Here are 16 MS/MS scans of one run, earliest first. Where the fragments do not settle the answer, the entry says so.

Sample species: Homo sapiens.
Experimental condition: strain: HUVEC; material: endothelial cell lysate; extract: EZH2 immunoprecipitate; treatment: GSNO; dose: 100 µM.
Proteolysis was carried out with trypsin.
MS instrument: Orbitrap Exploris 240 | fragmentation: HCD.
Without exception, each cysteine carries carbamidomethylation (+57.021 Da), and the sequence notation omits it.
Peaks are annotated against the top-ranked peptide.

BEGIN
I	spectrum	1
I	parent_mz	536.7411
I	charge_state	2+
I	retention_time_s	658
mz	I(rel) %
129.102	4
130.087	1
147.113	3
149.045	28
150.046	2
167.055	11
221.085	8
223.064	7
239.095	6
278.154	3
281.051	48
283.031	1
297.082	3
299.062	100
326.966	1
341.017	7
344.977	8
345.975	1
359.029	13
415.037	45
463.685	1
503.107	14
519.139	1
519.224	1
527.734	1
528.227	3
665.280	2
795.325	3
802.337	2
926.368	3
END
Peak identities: a1 (129.10) | y1 (147.11) | y2 (278.15) | b6 (795.33) | precursor-NH3++ (528.23) | b7 (926.37) | y6 (802.34) | y5 (665.28) | precursor-H2O++ (527.73) | b7++ (463.69) | y1-NH3 (130.09) | b4-H2O (519.22)
Putative peptide: K[Formyl]NHEEEMK [30%]; else [Formyl]-KNHEEEMK [5%]
These differ only in where the modification sits.

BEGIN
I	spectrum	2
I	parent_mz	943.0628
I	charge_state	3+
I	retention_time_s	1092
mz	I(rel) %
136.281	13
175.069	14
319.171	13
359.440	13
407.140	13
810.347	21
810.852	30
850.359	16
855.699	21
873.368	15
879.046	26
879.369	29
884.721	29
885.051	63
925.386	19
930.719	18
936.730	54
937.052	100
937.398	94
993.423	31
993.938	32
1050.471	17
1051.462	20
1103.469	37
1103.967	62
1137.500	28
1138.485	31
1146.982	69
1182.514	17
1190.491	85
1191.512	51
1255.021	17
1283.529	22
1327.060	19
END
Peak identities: precursor-NH3+++ (937.05) | y23++ (1190.49) | y22++ (1146.98) | y21++ isotope (1103.97) | precursor-H2O+++ (936.73) | y21++ (1103.47) | y22-NH3++ (1138.49) | y19++ (993.42) | y16++ isotope (810.85) | y10 (1137.50) | y16++ (810.35) | y25+++ (855.70) | y9 (1050.47) | b2 (175.07) | y3 (319.17)
Putative peptide: SSSGQSSGYTQHGSGSGHSSSYEQHGSR via the M+1 peak [80%]; else SSSGQ[Deamidated]SSGYTQHGSGSGHSSSYEQHGSR [5%]
A deamidated peptide is hard to tell from a heavier isotope of the unmodified one.

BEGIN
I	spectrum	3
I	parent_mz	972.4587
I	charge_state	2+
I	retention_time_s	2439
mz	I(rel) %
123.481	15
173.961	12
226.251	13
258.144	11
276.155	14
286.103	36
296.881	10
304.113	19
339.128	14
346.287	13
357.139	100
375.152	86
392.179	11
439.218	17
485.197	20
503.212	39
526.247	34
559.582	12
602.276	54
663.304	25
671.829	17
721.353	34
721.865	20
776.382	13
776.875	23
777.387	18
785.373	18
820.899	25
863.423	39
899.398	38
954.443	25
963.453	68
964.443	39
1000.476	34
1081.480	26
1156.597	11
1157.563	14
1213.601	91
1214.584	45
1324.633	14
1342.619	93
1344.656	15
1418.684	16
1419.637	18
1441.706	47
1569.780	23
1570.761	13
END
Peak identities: b4-H2O (357.14) | y12 (1342.62) | y11 (1213.60) | b4 (375.15) | precursor-H2O++ (963.45) | b6 (602.28) | y13 (1441.71) | y7 (863.42) | b5 (503.21) | b17++ (899.40) | b3-H2O (286.10) | y8 (1000.48) | y4 (526.25) | y13++ (721.35) | b11 (1081.48) | y5 (663.30) | y15++ (820.90) | y14 (1569.78) | y14-NH3++ (776.88) | b5-H2O (485.20) | b3 (304.11) | y14++ (785.37) | y12++ (671.83) | y3 (439.22) | b14 (1418.68) | y12-H2O (1324.63) | y2 (276.16) | y6 (776.38) | y10 (1156.60) | y2-H2O (258.14)
Putative peptide: [Formyl]-TSSAQVEGGVHSLHSYEK [90%]

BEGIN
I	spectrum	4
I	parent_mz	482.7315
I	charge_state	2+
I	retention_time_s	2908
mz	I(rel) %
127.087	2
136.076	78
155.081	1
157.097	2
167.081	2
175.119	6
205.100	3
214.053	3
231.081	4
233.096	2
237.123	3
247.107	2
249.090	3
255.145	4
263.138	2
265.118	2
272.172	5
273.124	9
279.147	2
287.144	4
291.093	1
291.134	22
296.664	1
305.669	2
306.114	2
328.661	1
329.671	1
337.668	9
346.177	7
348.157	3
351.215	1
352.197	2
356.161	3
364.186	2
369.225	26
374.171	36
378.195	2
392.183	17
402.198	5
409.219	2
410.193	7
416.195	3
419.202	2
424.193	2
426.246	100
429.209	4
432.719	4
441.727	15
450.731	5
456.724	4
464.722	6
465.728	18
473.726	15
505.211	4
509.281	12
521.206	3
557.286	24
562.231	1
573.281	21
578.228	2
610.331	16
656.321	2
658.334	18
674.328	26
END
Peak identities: y4 (426.25) | imm. Y (136.08) | b3-H2O (374.17) | y3 (369.23) | y6 (674.33) | b2 (291.13) | y5 (573.28) | b3 (392.18) | y6-CH4SO (610.33) | precursor-H2O++ (473.73) | y5-CH4SO (509.28) | b2-H2O (273.12) | y6++ (337.67) | y7-H2O++ (410.19) | y1 (175.12) | precursor-CH4SO++ (450.73) | y2 (272.17) | y2-NH3 (255.15) | y5++ (287.14) | int(TM[Oxidation]-H2O) (231.08) | int(TM[Oxidation]) (249.09) | int(YT-CO) (237.12) | b4-H2O (521.21) | a2 (263.14) | y4-NH3 (409.22) | int(GP-CO) (127.09) | a3 (364.19) | y3-NH3 (352.20) | y6-CH4SO++ (305.67) | int(YT) (265.12) | y7++ (419.20) | b5-H2O (578.23) | int(YT-H2O) (247.11) | int(TM[Oxidation]G) (306.11) | y6-H2O (656.32) | y6-H2O++ (328.66) | y3-H2O (351.22) | int(GP) (155.08)
Putative peptide: [Formyl]-VYTM[Oxidation]GPPR [85%]

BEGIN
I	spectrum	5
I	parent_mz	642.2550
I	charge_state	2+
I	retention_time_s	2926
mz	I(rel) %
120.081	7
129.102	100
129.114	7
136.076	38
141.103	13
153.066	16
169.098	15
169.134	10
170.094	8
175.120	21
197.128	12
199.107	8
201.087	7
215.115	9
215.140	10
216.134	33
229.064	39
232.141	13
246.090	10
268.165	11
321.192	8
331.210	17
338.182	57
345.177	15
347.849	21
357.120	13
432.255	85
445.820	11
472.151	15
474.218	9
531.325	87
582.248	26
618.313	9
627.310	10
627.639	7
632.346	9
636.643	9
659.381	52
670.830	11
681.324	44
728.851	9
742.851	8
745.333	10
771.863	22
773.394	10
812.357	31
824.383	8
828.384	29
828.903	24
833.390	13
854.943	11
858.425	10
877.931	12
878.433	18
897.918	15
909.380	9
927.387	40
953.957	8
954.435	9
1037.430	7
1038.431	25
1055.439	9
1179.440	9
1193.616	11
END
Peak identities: y2 (338.18) | y5 (681.32) | y7 (927.39) | b2 (229.06) | imm. Y (136.08) | y6 (812.36) | y4 (582.25) | y8-NH3 (1038.43) | y1 (175.12) | b4 (472.15) | b3 (357.12) | y7-H2O (909.38) | y8 (1055.44) | imm. R (129.11) | y8-H2O (1037.43)
Putative peptide: N[Ammonia-loss]MQDMVEDYR [75%]

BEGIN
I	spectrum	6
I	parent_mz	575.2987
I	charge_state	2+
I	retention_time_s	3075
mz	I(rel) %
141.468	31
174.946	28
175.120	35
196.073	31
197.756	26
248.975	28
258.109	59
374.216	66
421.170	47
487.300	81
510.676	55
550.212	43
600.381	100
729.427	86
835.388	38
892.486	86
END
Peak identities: y5 (600.38) | y7 (892.49) | y6 (729.43) | y4 (487.30) | y3 (374.22) | b2 (258.11) | b3 (421.17) | b4 (550.21) | y1 (175.12)
Putative peptide: [Formyl]-TQYELIAQR [90%]

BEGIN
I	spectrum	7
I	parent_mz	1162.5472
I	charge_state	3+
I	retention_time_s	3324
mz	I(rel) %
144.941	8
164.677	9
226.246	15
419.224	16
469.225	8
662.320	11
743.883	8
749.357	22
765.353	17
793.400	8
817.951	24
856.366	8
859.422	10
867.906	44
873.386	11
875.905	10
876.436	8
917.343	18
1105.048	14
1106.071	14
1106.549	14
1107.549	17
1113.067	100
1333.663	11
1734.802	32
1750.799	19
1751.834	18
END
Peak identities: nothing assigned
Putative peptide: no reliable match

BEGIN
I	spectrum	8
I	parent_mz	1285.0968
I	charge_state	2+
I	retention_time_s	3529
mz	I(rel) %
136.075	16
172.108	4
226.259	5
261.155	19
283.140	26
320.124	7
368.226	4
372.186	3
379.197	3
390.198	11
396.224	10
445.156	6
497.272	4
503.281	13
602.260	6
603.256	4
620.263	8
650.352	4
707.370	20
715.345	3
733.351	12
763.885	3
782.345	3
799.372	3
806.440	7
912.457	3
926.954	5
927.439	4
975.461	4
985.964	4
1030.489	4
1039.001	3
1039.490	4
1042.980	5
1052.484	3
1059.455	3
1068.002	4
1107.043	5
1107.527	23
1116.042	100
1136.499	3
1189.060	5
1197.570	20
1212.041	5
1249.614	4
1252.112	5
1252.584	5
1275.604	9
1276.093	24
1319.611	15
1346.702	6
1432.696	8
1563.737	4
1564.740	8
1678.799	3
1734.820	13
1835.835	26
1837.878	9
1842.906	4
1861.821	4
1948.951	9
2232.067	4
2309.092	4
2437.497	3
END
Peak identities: b10 (1107.53) | y7 (707.37) | y3 (261.16) | imm. Y (136.08) | y5 (503.28) | y4 (390.20) | y8 (806.44) | precursor-CH4SO++ (1252.58) | y17-H2O (1842.91) | b16 (1861.82) | y6 (650.35) | y4-H2O (372.19) | y19-NH3++ (1052.48)
Putative peptide: CEASYPGKITSNM[Oxidation]FCVGFLEGGK via the M+1 peak [75%]; else CEASYPGKITSN[Deamidated]M[Oxidation]FCVGFLEGGK [5%]
A deamidated peptide is hard to tell from a heavier isotope of the unmodified one.

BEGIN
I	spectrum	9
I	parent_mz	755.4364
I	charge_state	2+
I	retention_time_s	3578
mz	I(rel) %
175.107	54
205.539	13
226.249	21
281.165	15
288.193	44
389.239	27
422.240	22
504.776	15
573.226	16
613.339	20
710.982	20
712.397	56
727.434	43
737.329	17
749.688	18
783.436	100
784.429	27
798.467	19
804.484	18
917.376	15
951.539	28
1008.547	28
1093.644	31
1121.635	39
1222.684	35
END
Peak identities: nothing assigned
Putative peptide: not identified

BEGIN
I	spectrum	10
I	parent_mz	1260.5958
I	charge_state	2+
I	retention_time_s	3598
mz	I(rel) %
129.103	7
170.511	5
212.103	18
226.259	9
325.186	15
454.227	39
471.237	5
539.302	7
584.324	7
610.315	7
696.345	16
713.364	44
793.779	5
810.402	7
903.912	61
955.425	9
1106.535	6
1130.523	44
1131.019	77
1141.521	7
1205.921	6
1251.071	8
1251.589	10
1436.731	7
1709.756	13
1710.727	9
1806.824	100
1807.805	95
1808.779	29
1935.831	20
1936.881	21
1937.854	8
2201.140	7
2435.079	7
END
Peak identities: y16 (1806.82) | y20++ isotope (1131.02) | y16++ (903.91) | y20++ (1130.52) | b6 (713.36) | int(PNIE) (454.23) | y17 (1935.83) | int(PN) (212.10) | b6-NH3 (696.35) | int(PNI) (325.19) | y15 (1709.76) | precursor-NH3++ (1251.59) | y9 (955.43) | precursor-H2O++ (1251.07) | y10 (1141.52) | b5 (584.32) | b7 (810.40) | b4 (471.24)
Putative peptide: MKPNIEPPENVEWSGAEASMFR via the M+1 peak [90%]

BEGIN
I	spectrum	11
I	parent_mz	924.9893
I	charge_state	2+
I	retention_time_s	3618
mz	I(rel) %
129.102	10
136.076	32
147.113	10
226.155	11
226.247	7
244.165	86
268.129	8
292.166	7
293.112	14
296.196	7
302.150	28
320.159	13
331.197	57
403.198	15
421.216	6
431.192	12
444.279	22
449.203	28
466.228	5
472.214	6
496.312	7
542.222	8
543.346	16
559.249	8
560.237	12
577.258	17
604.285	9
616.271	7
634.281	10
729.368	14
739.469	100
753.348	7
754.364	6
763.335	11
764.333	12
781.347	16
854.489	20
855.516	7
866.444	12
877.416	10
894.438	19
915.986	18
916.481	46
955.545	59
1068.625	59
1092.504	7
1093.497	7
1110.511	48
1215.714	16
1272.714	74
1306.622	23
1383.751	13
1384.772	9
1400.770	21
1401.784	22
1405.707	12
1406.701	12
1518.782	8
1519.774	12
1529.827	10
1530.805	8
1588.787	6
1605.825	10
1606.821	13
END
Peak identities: y7 (739.47) | y2 (244.17) | y12 (1272.71) | y9 (955.55) | y10 (1068.63) | y3 (331.20) | b9 (1110.51) | precursor-NH3++ (916.48) | imm. Y (136.08) | b3 (449.20) | b2-H2O (302.15) | b11 (1306.62) | y4 (444.28) | y13 isotope (1401.78) | y13 (1400.77) | y8 (854.49) | b7 (894.44) | precursor-H2O++ (915.99) | b4 (577.26) | y11 (1215.71) | y5 (543.35) | b6 (781.35) | int(YE) (293.11) | b14 isotope (1606.82) | y13-NH3 (1383.75) | b2 (320.16) | b6-NH3 (764.33) | b4-NH3 (560.24) | b12 isotope (1406.70) | b13 isotope (1519.77) | b12 (1405.71) | b3-H2O (431.19) | a7 (866.44) | y2-H2O (226.16) | b6-H2O (763.34) | y1 (147.11) | a1 (129.10) | b7-NH3 (877.42) | b14 (1605.83) | b5 (634.28) | y14 (1529.83) | b10++ (604.29) | b4-H2O (559.25) | b13 (1518.78) | b9-NH3 (1093.50) | int(PVVLS) (496.31) | b5-H2O (616.27) | b9-H2O (1092.50) | a2 (292.17) | int(PVV) (296.20) | a3 (421.22) | b14-NH3 (1588.79)
Putative peptide: [Formyl]-KYEQGFITDPVVLSPK [90%]

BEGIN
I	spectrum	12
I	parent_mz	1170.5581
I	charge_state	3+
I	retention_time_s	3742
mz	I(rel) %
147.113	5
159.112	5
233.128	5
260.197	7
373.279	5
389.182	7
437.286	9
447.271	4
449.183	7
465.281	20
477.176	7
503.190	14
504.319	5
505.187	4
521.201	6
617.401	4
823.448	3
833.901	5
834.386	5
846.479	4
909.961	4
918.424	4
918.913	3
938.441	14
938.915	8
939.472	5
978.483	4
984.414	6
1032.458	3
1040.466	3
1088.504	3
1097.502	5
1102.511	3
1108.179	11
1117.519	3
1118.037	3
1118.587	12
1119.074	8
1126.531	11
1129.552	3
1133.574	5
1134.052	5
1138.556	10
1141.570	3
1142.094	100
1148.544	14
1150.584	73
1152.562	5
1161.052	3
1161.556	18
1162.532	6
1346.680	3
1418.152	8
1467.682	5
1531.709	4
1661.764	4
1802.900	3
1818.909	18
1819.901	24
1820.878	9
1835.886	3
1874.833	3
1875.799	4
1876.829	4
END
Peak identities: b12 (1161.56) | b19-NH3++ (938.44) | y12 (1138.56) | b29++ (1418.15) | b8 (834.39) | b23++ (1117.52) | b19-H2O (1874.83)
Putative peptide: FGQGVHHAAGQAGNEAGRFGQGVHHAAGQAGNEAGR via the M+1 peak [60%]

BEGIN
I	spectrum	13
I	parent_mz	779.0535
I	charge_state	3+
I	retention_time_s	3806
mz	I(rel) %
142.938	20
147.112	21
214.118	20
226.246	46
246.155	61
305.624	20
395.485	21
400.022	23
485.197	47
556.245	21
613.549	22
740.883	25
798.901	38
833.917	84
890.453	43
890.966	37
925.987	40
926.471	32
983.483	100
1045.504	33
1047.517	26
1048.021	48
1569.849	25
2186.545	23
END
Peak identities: y18++ (983.48) | y15++ (833.92) | y2 (246.16) | y19++ isotope (1048.02) | b4 (485.20) | y16++ (890.45) | y17++ (925.99) | b19++ (1045.50) | y19++ (1047.52) | y13++ (740.88) | b5 (556.25) | a2 (214.12)
Putative peptide: [Formyl]-NVQDAIADAEQRGEHALKDAR [35%]

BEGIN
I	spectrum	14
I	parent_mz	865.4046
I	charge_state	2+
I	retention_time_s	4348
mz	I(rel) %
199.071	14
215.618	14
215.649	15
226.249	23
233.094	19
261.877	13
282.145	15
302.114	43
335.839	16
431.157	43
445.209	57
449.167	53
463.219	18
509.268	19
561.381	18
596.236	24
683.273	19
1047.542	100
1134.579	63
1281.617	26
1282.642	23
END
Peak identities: y9 (1047.54) | y10 (1134.58) | b4 (449.17) | b3-H2O (302.11) | b4-H2O (431.16) | b5 (596.24) | y4 (509.27) | b6 (683.27) | b2 (233.09)
Putative peptide: [Formyl]-FGSEFSPELQASFQK [40%]

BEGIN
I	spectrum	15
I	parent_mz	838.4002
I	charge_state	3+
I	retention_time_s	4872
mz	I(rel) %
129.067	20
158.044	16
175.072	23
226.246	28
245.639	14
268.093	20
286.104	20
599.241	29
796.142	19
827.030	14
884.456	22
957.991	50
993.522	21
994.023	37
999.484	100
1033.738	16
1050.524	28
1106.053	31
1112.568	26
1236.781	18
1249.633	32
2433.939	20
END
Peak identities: y8 (999.48) | y15++ (957.99) | y10 (1249.63) | y18-NH3++ (1106.05) | b5 (599.24) | y17++ (1050.52) | y9 (1112.57) | y14++ (884.46) | b2 (286.10) | b2-H2O (268.09) | b1 (158.04)
Putative peptide: [Formyl]-EQQNAFYEILHLPNLNEEQR [40%]

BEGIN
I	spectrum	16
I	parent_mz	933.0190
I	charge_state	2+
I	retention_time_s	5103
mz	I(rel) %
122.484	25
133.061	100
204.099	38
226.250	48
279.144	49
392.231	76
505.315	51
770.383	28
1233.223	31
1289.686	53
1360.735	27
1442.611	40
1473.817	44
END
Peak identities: b3 (392.23) | y12 (1289.69) | b4 (505.32) | b2 (279.14) | y14 (1473.82) | y13 (1360.74)
Putative peptide: [Formyl]-HLLLAPSDVAGWGIFIK [40%]